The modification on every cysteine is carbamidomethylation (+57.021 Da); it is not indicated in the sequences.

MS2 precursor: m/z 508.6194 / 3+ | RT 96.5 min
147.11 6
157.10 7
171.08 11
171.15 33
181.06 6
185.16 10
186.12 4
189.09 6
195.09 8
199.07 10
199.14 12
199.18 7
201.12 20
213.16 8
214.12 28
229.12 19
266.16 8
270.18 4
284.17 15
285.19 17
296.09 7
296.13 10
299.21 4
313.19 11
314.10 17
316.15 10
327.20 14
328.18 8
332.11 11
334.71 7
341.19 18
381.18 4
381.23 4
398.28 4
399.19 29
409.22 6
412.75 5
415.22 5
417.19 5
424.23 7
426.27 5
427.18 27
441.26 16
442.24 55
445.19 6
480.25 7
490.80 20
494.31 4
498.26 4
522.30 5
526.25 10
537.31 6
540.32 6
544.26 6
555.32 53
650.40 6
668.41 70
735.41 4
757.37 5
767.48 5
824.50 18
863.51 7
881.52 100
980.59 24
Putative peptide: ESDLVVGGVLITGHK [99%]
Formula: C67H114N18O22 | Calculated mass: 1522.8355 Da | Matched intensity: 85% | Measured neutral mass: 1522.836 Da | Order not fixed by the main ion series: E1-D3
Ions assigned:
y9 881.52
y6 668.41
y4 442.24
y5 555.32
int. VV-CO 171.15
int. VGG 214.12
b4-H2O 427.18
y10 980.59
y10++ 490.80
int. DL-CO 201.12
int. DL 229.12
y8 824.50
y3 341.19
b3-H2O 314.10
y9++ 441.26
y2 284.17
int. GGVL 327.20
int. VV 199.14
int. VVGG 313.19
b3 332.11
int. LV-CO 185.16
b5-H2O 526.25
int. SDL 316.15
b2-H2O 199.07
int. TGH 296.13
int. LV 213.16
y2-H2O 266.16
int. GH 195.09
int. DLV 328.18
int. VG 157.10
y6++ 334.71
y4-H2O 424.23
y9-H2O 863.51
a2 189.09
y5-H2O 537.31
y6-H2O 650.40
int. ITGH 409.22
b5 544.26
b4 445.19
y1 147.11
y7 767.48
y8++ 412.75
int. SDLV 415.22
a4 417.19
b8 757.37
int. GVL 270.18

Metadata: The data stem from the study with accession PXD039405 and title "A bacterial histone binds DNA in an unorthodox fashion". Experimental condition: organism: Bdellovibrio bacteriovorus; material: cells; extract: whole cell extract; method: Q Exactive, HCD, 120 min gradient. Proteins were cut into peptides with trypsin. The experiment used HCD for fragmentation.